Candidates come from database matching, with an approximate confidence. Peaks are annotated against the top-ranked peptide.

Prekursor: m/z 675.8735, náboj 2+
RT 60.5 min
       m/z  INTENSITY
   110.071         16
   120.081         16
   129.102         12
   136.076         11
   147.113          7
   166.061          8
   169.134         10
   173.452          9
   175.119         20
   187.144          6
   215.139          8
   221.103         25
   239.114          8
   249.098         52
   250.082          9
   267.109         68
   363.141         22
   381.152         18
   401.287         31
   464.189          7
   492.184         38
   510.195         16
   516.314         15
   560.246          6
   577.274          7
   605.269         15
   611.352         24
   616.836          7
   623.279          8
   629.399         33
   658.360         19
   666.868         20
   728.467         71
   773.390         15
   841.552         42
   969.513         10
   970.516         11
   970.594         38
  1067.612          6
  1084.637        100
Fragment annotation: 175.119 (y1), 401.287 (y3), 516.314 (y4), 629.399 (y5), 728.467 (y6), 841.552 (y7), 970.594 (y8), 1084.637 (y9), 611.352 (y10^2), 267.109 (b2), 381.152 (b3), 510.195 (b4), 623.279 (b5), 1067.612 (y9-NH3), 249.098 (b2-H2O), 363.141 (b3-H2O), 492.184 (b4-H2O), 605.269 (b5-H2O), 239.114 (a2), 666.868 (precursor-H2O^2), 110.071 (Imm-H)
Suggested sequence: EHNEIVLDLLR 0.70 or EHNEIVLDILR 0.30
Leucine and isoleucine cannot be told apart here.
Neutral mass: 1349.732 Da

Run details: Species in the dataset: Sulfurospirillum multivorans and Sulfurospirillum cavolei NBRC 109482. Recorded for this sample: material: cells; extract: crude extract, short SDS gel cleanup. Digest: trypsin. Peptides were fragmented with HCD and the spectra were recorded on Orbitrap Fusion.